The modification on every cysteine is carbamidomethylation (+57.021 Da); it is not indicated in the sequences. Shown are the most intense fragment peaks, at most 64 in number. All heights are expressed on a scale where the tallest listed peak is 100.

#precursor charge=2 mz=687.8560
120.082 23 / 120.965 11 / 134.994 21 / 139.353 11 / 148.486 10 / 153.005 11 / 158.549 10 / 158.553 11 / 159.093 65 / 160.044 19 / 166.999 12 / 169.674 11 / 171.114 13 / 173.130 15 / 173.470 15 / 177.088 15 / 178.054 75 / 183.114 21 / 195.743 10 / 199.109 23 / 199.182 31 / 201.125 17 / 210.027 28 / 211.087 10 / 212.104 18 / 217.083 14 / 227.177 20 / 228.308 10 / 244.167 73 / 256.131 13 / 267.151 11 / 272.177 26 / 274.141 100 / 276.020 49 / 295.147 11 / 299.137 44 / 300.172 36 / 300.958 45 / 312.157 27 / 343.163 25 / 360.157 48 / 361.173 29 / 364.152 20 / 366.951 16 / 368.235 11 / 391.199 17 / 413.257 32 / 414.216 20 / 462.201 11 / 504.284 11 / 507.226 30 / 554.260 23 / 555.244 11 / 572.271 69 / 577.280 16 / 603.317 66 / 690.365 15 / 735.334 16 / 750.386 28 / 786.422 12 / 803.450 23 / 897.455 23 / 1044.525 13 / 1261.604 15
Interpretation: ILWLNYPNSPTG (very high, 99%)
Modifications: none
Formula: C65H95N15O18
Calculated monoisotopic mass: 1373.6980 Da
Precursor mass error: -0.4 ppm
Intensity explained: 38%
Protein match: LL-diaminopimelate aminotransferase (dapC, Q1Q3U7)
Protein's organism: Kuenenia stuttgartiensis
Observed mass: 1373.697 Da
Order not fixed by the main ion series: L4-N5, P7-N8, T11-G12
Peak annotations: 177.088 = y2; 274.141 = y3; 361.173 = y4; 572.271 = y6; 735.334 = y7; 227.177 = b2; 413.257 = b3; 803.450 = b6; 256.131 = y3-H2O; 343.163 = y4-H2O; 554.260 = y6-H2O; 555.244 = y6-NH3; 786.422 = b6-NH3; 199.182 = a2; 299.137 = int(PNS); 391.199 = int(LNY); 414.216 = int(WLN); 462.201 = int(YPNS); 577.280 = int(WLNY); 159.093 = imm W

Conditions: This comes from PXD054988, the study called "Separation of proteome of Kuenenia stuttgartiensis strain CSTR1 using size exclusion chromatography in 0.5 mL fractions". The sample is from Candidatus Kuenenia stuttgartensis. Conditions of this sample: run type: fraction series; strain: CSTR1; material: cell extract; extract: size exclusion fraction F18 (0.5 mL); fraction: F18. For digestion, trypsin was used. Data were collected with HCD fragmentation on Orbitrap Fusion.